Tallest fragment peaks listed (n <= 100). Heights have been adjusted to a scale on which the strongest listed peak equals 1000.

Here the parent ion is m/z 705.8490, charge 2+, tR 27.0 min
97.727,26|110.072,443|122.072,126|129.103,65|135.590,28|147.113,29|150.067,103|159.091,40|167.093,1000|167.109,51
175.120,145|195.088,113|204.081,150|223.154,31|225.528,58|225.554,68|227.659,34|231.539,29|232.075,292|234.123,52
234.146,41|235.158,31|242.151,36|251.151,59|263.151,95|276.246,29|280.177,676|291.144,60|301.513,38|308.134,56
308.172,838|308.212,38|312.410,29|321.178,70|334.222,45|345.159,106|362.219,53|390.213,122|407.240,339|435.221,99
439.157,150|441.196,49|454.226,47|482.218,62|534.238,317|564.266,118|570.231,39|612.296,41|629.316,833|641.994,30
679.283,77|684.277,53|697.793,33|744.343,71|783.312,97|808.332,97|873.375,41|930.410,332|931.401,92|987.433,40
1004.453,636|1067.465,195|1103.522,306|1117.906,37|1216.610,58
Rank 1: (cam)-HLVPVEDENSSK (prob. 75%) / H(cam)LVPVEDENSSK (prob. 15%)
These differ only in where the modification sits.
Source protein: Dihydrolipoyl dehydrogenase (lpdA, A0ABY6I409)
Measured neutral mass: 1409.683 Da
Explained peaks (best match):
m/z 147.113: y1+
m/z 234.146: y2+
m/z 321.178: y3+
m/z 435.221: y4+
m/z 564.266: y5+
m/z 679.283: y6+
m/z 808.332: y7+
m/z 1004.453: y9+
m/z 1103.522: y10+
m/z 1216.610: y11+
m/z 195.088: b1+
m/z 308.172: b2+
m/z 407.240: b3+
m/z 129.103: y1-H2O+
m/z 987.433: y9-NH3+
m/z 167.093: a1+
m/z 280.177: a2+
m/z 441.196: internal PVED
m/z 110.072: imm H

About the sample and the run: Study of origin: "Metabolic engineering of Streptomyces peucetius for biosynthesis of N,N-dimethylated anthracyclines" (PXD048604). This one is from Streptomyces peucetius subsp. caesius. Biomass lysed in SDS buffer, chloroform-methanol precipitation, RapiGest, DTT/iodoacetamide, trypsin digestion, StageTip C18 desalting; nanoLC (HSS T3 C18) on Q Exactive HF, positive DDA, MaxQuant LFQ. The proteins underwent trypsin digestion. Spectra were acquired by HCD fragmentation; the instrument was Q Exactive HF.